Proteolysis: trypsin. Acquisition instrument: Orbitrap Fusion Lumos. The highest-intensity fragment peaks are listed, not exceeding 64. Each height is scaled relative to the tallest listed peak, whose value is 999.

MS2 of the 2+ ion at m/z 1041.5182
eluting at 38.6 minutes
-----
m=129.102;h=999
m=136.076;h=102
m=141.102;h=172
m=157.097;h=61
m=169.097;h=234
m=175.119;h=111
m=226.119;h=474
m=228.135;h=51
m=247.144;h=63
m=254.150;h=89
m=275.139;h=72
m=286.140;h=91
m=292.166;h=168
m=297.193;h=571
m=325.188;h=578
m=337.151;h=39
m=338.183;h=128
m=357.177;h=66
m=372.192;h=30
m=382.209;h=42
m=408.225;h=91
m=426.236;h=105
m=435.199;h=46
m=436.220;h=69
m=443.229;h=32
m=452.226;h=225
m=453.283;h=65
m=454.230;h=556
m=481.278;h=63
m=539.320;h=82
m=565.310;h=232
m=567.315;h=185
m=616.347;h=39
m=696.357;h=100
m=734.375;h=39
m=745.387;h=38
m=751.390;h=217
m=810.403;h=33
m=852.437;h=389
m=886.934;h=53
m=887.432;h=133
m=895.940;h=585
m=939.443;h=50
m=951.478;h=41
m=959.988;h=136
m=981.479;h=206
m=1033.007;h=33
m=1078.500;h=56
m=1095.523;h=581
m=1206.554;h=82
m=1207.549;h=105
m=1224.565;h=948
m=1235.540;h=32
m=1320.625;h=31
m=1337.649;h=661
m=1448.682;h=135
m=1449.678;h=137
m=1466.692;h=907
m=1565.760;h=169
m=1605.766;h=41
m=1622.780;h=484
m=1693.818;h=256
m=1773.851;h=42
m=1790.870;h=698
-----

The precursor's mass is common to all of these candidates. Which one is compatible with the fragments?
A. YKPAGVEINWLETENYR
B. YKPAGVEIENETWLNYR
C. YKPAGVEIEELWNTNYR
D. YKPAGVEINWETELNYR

B, peptide YKPAGVEIENETWLNYR.

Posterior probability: 99%
Interpreted peaks:
* 175.119 = y1
* 338.183 = y2
* 452.226 = y3
* 565.310 = y4
* 751.390 = y5
* 852.437 = y6
* 981.479 = y7
* 1095.523 = y8
* 1224.565 = y9
* 1337.649 = y10
* 1466.692 = y11
* 1565.760 = y12
* 1622.780 = y13
* 1693.818 = y14
* 1790.870 = y15
* 895.940 = y15^2
* 959.988 = y16^2
* 292.166 = b2
* 616.347 = b6
* 745.387 = b7
* 435.199 = y3-NH3
* 1078.500 = y8-NH3
* 1206.554 = y9-H2O
* 1207.549 = y9-NH3
* 1320.625 = y10-NH3
* 1448.682 = y11-H2O
* 1449.678 = y11-NH3
* 1605.766 = y13-NH3
* 1773.851 = y15-NH3
* 886.934 = y15-H2O^2
* 887.432 = y15-NH3^2
* 951.478 = y16-NH3^2
* 275.139 = b2-NH3
* 372.192 = b3-NH3
* 443.229 = b4-NH3
* 1033.007 = p-NH3^2
* 129.102 = internal GV-CO
* 141.102 = internal PA-CO
* 157.097 = internal GV
* 169.097 = internal PA
* 226.119 = internal PAG
* 228.135 = internal LN
* 286.140 = internal GVE
* 297.193 = internal KPA
* 325.188 = internal PAGV
* 357.177 = internal IEN
* 454.230 = internal PAGVE
* 567.315 = internal PAGVEI
* 136.076 = imm Y